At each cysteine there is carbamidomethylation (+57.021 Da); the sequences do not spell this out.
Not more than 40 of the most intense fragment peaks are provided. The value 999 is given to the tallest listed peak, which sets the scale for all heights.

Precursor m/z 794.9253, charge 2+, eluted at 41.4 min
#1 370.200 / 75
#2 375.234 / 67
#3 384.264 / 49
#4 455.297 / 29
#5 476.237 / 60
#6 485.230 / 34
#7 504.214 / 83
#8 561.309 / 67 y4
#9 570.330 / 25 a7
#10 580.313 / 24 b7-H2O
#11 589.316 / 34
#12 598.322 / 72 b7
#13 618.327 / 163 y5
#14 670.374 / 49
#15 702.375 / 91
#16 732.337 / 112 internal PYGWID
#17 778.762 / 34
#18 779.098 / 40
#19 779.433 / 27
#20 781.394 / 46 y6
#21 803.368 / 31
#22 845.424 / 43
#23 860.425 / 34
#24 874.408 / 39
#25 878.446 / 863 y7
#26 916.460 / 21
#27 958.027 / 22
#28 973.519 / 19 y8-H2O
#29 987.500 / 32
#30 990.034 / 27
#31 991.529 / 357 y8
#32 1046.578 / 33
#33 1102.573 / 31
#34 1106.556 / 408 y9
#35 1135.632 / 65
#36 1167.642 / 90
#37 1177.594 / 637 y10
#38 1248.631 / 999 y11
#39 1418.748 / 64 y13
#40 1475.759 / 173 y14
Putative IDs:
* IGGIAADLPYGWIDK (high)
Modified residues: none | Elemental formula: C75H113N17O21 | Precursor error: +4.0 ppm | Organism: Arabidopsis thaliana | Measured neutral mass: 1587.836 Da | Residues the ladder does not order: G3-I4, W12-K15

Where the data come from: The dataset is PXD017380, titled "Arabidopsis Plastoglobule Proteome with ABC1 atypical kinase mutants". Organism(s): Arabidopsis thaliana. Conditions of this sample: strain: Col-0; time: 2.5 weeks growth; medium: soil, 16 hour photoperiod. The proteins had been digested by trypsin. Data acquired on Q Exactive.